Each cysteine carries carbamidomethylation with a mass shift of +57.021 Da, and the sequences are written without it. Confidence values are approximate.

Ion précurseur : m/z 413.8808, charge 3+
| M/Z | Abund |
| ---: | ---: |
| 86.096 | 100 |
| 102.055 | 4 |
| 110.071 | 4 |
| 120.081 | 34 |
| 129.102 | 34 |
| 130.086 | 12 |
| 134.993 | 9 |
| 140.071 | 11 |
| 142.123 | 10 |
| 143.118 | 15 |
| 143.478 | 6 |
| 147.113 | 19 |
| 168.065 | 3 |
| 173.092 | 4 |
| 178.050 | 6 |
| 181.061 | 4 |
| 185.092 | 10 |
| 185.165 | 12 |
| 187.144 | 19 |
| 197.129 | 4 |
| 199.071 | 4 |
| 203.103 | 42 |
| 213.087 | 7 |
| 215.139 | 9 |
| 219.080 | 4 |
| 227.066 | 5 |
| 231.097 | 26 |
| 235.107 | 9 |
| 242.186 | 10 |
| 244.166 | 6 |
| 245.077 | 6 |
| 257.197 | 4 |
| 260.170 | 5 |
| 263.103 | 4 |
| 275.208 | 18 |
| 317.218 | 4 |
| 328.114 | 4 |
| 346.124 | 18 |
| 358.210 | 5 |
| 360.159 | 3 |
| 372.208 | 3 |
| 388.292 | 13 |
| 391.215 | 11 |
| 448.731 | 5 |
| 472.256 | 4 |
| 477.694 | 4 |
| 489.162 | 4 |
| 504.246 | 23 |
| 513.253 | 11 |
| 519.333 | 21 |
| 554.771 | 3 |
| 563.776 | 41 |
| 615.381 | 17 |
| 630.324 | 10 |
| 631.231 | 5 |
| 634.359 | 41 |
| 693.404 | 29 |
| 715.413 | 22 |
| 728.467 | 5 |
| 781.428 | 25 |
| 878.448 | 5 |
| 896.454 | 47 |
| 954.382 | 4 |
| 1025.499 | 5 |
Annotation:
imm(L/I)	86.10
imm(E)	102.06
imm(F)	120.08
y1-H2O	129.10
y1-NH3	130.09
y1	147.11
a2	187.14
b2-H2O	197.13
internal TE-CO	203.10
internal TE-H2O	213.09
b2	215.14
internal ED-H2O	227.07
internal TE	231.10
internal DF-CO	235.11
internal LK	242.19
internal ED	245.08
y2-H2O	257.20
y4 2+	260.17
internal DF	263.10
y2	275.21
internal TED-H2O	328.11
internal TED	346.12
internal N(deam)ML	360.16
y3	388.29
y6 2+	391.22
y7 2+	448.73
y8-H2O 2+	504.25
y8 2+	513.25
y4	519.33
y9-H2O 2+	554.77
y9 2+	563.78
y5	634.36
y6	781.43
y7-H2O	878.45
y7	896.45
y8	1025.50
Best candidate: ITEDFN(deam)MLKK, secure, 99%
Formula: C55H90N12O18S; Calculated monoisotopic mass: 1238.6217 Da; Precursor error: -0.9 ppm; Share of listed intensity explained: 74%; Backbone bonds with an ion: 9 of 9; Protein: Mitotic chromosome and X-chromosome-associated protein mix-1 (mix-1, Q09591); Position in protein: 1023-1032; Taxon: Caenorhabditis elegans; Observed mass: 1238.621 Da

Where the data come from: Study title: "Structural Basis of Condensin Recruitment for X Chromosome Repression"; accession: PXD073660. Source species: Caenorhabditis elegans. Experimental condition: treatment: BS3 cross-linking; dose: 0.5 mM BS3; extract: in-gel trypsin digest of cross-linked bands. The proteins were cleaved with trypsin. Tandem mass spectra were obtained on Orbitrap Ascend.